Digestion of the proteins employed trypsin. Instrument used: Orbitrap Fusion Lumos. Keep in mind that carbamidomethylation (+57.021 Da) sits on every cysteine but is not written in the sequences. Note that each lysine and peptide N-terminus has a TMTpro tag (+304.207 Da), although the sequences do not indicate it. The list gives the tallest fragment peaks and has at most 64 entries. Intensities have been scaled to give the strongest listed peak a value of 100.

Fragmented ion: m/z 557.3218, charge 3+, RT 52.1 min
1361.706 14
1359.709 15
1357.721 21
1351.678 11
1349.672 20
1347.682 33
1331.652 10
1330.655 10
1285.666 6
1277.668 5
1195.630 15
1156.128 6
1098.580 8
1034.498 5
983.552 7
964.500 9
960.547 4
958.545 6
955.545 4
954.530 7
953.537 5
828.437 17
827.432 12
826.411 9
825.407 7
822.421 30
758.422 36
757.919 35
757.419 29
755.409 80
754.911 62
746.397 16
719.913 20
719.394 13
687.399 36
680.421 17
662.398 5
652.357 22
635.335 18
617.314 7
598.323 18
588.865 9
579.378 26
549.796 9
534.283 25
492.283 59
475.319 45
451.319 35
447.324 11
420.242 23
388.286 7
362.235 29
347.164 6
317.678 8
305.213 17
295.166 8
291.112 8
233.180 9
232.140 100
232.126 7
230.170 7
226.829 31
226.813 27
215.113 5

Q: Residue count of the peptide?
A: Length: 10 residues.

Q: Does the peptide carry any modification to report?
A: Yes, namely deamidation on N4.

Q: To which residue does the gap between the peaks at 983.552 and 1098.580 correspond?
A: A difference of 115.028 is observed; it matches asparagine (N) with deamidation, residue mass 115.027.

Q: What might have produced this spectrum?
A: GLPN(+0.98)KGFDGR
Probability: 0.99

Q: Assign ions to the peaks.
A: 215.113 is y2-NH3+, 232.140 is y2+, 305.213 is tag ion, 347.164 is y3+, 362.235 is b1+, 447.324 is a2+, 475.319 is b2+, 492.283 is y6++, 549.796 is y7++, 588.865 is b6++, 598.323 is y8++, 662.398 is b7++, 687.399 is b4+, 719.913 is b8++, 964.500 is PN(+0.98)KGFD internal, 983.552 is y6+, 1098.580 is y7+, 1195.630 is y8+

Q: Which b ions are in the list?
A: b1, b2, b4, b6, b7 and b8.

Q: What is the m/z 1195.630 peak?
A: It is y8+ at m/z 1195.630: the last 8 residues (PNKGFDGR), charge 1+.

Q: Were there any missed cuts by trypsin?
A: 1; cleavage was missed after K5.